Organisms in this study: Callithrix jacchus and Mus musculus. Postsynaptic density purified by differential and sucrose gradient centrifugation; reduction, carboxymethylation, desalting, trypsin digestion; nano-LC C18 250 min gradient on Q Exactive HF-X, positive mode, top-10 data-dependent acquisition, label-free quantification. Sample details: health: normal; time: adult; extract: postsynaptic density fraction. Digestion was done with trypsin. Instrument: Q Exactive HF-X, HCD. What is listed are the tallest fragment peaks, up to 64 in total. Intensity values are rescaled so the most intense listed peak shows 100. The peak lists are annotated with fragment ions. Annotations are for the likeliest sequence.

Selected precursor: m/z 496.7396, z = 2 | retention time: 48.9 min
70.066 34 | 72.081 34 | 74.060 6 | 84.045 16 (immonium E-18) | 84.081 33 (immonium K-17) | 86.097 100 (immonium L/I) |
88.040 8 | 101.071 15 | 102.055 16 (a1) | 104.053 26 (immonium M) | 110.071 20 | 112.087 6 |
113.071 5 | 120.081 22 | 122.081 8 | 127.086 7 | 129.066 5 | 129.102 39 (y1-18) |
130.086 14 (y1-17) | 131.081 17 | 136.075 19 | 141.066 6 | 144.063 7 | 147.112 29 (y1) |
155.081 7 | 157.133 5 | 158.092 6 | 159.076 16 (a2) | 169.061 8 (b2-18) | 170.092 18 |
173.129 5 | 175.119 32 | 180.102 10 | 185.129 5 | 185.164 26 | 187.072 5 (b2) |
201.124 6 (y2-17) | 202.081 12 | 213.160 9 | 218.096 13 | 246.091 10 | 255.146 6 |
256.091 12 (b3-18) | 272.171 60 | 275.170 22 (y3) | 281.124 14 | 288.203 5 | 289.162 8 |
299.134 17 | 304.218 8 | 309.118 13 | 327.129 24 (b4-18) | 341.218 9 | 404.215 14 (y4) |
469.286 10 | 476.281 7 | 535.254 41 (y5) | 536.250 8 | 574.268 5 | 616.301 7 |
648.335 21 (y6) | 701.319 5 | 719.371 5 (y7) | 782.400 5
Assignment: EGSALMEGAK (confidence 0.99)
PTMs: none | Elemental formula: C40H69N11O16S | Calculated mass: 991.4644 Da | Precursor error: +0.2 ppm | Share of listed intensity explained: 44% | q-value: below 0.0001 | Source protein: Band 4.1-like protein 3 (EPB41L3, U3FRC1) | Neutral mass: 991.465 Da | Residues whose order the peaks leave open: E1-G2, G8-A9